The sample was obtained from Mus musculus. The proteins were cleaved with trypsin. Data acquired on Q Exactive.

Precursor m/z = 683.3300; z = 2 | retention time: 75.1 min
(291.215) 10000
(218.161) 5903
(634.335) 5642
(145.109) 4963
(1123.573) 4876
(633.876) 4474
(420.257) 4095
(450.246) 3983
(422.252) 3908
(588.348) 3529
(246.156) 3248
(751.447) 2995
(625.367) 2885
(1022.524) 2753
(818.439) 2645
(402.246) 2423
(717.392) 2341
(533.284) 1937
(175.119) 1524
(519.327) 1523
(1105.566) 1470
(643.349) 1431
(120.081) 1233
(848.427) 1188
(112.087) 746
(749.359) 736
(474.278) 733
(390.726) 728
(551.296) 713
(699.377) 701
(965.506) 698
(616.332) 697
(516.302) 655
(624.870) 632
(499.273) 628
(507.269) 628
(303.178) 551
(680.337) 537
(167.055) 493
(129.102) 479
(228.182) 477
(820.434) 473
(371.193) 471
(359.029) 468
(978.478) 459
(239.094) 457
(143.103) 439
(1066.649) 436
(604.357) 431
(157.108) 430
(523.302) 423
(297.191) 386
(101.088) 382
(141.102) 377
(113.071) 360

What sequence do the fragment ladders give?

The 2+ precursor at m/z 683.3300 corresponds to a neutral mass of 1364.645 Da.

Starting from water plus a proton (19.018), the y series reads from the C-terminus:
y1 291.215: +272.197 = K(+144.10)
y2 420.257: +129.042 = E
y3 519.327: +99.070 = V
The last y ion falls 846.33 short of MH+, which corresponds to unidentified residues

In the b series, reading runs from the N-terminus and begins at a proton (1.007):
b1 246.156: +245.149 = T with the terminal +144.10
b2 303.178: +57.022 = G
b3 450.246: +147.068 = F
b4 551.296: +101.050 = T
b5 680.337: +129.041 = E

Across the two ladders, b 680.337 to the complement of y 519.327: 167.00 = S(+79.97)

The peptide comes out as [iTRAQ4plex]-TGFTES[Phospho]VEK[iTRAQ4plex], calculated mass 1364.647 Da.

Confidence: almost certain, 99%
Ion assignments:
- F immonium, 120.081
- intact tag, 145.109
- a1, 218.161
- b1, 246.156
- y1, 291.215
- b2, 303.178
- y2-H2O, 402.246
- y2, 420.257
- a3, 422.252
- b3, 450.246
- y3, 519.327
- a4, 523.302
- b4-H2O, 533.284
- b4, 551.296
- y4-H3PO4, 588.348
- b5, 680.337
- y5-H3PO4, 717.392
- b6-H3PO4, 749.359
- y6-H3PO4, 818.439
- b7-H3PO4, 848.427
- y7-H3PO4, 965.506
- y8-H3PO4, 1022.524